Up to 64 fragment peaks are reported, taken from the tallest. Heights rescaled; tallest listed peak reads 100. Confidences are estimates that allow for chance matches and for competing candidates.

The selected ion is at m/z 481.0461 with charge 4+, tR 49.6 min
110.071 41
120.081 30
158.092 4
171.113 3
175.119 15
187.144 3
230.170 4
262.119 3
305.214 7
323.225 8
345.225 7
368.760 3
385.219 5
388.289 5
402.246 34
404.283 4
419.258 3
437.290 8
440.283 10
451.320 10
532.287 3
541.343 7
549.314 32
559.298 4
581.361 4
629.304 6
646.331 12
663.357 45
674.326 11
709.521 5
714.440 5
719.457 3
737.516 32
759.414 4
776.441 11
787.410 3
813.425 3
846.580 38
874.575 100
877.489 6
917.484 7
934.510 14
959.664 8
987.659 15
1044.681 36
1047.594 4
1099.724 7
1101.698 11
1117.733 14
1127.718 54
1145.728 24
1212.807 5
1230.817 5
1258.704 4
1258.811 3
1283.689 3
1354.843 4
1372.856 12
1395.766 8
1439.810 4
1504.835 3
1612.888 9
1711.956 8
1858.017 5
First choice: (tmtpro)-K(tmtpro)HLGTLNFGGIR 0.99
Modifications: a TMTpro tag on the N-terminus and a TMTpro tag on K1
Molecular formula: C75[13C]14H147N21[15N]4O21
Error: -0.1 ppm
Intensity explained: 79%
Bond coverage: 10 of 11
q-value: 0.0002
Species: Rattus norvegicus
Observed mass: 1920.155 Da
Matched peaks:
- 110.071: imm(H)
- 120.081: imm(F)
- 158.092: y1-NH3
- 171.113: int. LG
- 175.119: y1
- 262.119: int. NF
- 305.214: tag ion
- 345.225: y3
- 385.219: y4-NH3
- 402.246: y4
- 532.287: y5-NH3
- 549.314: y5
- 646.331: y6-NH3
- 663.357: y6
- 709.521: a1
- 737.516: b1
- 759.414: y7-NH3
- 776.441: y7
- 846.580: a2
- 874.575: b2
- 877.489: y8
- 917.484: y9-NH3
- 934.510: y9
- 959.664: a3
- 987.659: b3
- 1044.681: b4
- 1047.594: y10
- 1117.733: a5
- 1127.718: b5-H2O
- 1145.728: b5
- 1230.817: a6
- 1258.811: b6
- 1354.843: b7-H2O
- 1372.856: b7

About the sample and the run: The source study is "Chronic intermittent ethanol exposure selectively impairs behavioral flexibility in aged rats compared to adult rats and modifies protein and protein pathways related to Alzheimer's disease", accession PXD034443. Sample from Rattus norvegicus. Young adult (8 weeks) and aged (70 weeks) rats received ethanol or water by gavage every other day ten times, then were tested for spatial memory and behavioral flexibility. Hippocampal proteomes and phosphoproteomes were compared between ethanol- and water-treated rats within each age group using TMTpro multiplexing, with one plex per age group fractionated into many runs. Conditions of this sample: material: hippocampus; time: young adult (8 weeks old at start); tmt mix: ethanol gavage and water gavage rats; fraction: 23. Digestion: trypsin. Tandem mass spectra were obtained on Q Exactive HF.